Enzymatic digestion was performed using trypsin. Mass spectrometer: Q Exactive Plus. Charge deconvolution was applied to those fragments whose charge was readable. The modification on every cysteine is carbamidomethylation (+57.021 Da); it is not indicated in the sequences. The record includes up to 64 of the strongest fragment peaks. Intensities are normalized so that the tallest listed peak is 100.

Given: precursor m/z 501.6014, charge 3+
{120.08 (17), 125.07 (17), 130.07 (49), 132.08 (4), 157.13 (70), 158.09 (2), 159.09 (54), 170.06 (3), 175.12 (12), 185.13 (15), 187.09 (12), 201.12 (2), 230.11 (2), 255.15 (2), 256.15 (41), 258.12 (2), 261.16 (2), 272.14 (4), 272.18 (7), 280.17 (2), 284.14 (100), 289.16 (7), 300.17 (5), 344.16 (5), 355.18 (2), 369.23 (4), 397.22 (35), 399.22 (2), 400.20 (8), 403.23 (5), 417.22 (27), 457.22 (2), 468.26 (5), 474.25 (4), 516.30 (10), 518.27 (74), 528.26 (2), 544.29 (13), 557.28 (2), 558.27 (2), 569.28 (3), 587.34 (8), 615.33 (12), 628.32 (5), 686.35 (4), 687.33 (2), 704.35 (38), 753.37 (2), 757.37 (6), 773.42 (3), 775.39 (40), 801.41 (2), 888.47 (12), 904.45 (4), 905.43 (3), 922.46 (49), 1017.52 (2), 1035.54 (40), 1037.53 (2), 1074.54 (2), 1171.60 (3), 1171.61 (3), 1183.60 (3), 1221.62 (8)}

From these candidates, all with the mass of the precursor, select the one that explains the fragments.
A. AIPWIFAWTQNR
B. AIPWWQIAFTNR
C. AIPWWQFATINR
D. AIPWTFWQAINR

Choice A (AIPWIFAWTQNR). Matched b and y fragment ions: 11 for A, 7 for B, 7 for C and 7 for D.

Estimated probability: 99%
Fragment assignments: imm F (120.08) | a2 (157.13) | y1-17 (158.09) | imm W (159.09) | y1 (175.12) | b2 (185.13) | TQ internal (230.11) | PW-28 internal (256.15) | AW internal (258.12) | IF internal (261.16) | y2-17 (272.14) | WI-28 internal (272.18) | PW internal (284.14) | y2 (289.16) | WI internal (300.17) | y5-17^2+ (344.16) | IPW internal (397.22) | y3-17 (400.20) | y3 (417.22) | b4 (468.26) | y4 (518.27) | PWIF internal (544.29) | PWIFA internal (615.33) | y5 (704.35) | y6-18 (757.37) | y6 (775.39) | PWIFAW internal (801.41) | y7-18 (904.45) | y7-17 (905.43) | y7 (922.46) | y8-18 (1017.52) | y8 (1035.54) | y9 (1221.62)